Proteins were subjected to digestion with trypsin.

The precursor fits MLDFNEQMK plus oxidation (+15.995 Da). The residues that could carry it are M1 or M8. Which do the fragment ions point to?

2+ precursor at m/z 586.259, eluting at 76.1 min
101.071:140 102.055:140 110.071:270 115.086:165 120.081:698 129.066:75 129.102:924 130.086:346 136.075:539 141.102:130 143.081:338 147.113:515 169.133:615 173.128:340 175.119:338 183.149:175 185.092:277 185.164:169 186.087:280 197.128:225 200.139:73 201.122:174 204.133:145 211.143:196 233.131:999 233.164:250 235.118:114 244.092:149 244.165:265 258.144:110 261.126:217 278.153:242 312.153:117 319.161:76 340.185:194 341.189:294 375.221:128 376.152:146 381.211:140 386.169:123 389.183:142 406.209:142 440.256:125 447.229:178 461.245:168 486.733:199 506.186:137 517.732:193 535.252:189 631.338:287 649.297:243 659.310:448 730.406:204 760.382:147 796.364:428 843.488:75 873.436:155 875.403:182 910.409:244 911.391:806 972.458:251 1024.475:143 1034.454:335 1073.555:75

The modified residue is M1: M[+15.9949]LDFNEQMK. The observation of y5 at 649.297, y6 at 796.364 and y7 at 911.391 is consistent with M1 and inconsistent with M8.

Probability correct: 99%
Identified fragments: 233.131 = a2 | 129.102 = y1-H2O | 911.391 = y7 | 120.081 = Imm-F | 147.113 = y1 | 796.364 = y6 | 130.086 = y1-NH3 | 649.297 = y5 | 278.153 = y2 | 197.128 = b2-CH4SO | 261.126 = b2 | 535.252 = y4 | 376.152 = b3 | 1024.475 = y8 | 406.209 = y3 | 389.183 = y3-NH3 | 101.071 = Imm-Q | 102.055 = Imm-E | 506.186 = internal DFNE | 312.153 = b3-CH4SO